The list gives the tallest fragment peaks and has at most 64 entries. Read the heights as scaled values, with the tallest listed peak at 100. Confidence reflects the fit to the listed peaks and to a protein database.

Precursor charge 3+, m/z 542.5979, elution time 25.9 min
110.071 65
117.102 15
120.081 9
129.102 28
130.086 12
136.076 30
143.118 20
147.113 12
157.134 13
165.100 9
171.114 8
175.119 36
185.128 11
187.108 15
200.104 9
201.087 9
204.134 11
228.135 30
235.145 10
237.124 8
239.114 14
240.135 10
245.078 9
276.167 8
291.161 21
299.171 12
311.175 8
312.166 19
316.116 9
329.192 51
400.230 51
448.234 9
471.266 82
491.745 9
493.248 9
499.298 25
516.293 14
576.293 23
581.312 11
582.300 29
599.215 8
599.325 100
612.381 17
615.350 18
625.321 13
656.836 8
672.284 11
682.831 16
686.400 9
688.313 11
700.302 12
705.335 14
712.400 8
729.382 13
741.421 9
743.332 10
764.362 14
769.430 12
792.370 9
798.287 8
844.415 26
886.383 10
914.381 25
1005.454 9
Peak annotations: 599.325 = y6 | 471.266 = y5 | 400.230 = y4 | 329.192 = y3 | 175.119 = y1 | 228.135 = b2 | 582.300 = y6-NH3 | 914.381 = b9 | 143.118 = GL-CO internal | 312.166 = y3-NH3 | 769.430 = y8 | 299.171 = b3 | 672.284 = b6 | 240.135 = AAP internal | 201.087 = AE internal | 245.078 = ED internal | 165.100 = y3(2+) | 316.116 = AED internal | 200.104 = QA internal | 171.114 = GL internal
Call: VQAEDEANGLQAAPGR
Match confidence: very strong, 99%
Could also be: none
Modifications: none | Calculated monoisotopic mass: 1624.7805 Da | Precursor mass error: -5.3 ppm | Intensity explained: 46% | Bond coverage: 10 of 15 | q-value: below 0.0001 | Protein match: CAP-Gly domain-containing linker protein 1 (Clip1, Q922J3) | Measured neutral mass: 1624.772 Da | Residues the ladder does not order: V1-Q2, E4-E6, A7-N8, P14-G15

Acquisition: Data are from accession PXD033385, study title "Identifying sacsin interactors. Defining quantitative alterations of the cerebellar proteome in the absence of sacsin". Species listed for the study: Homo sapiens and Mus musculus. The sample: strain: C57BL/6; material: cerebellum; genotype: Sacs knockout; extract: whole tissue lysate (8 M urea); method: Orbitrap Exploris 480. Protein digestion was performed with trypsin. Precursors were fragmented using HCD.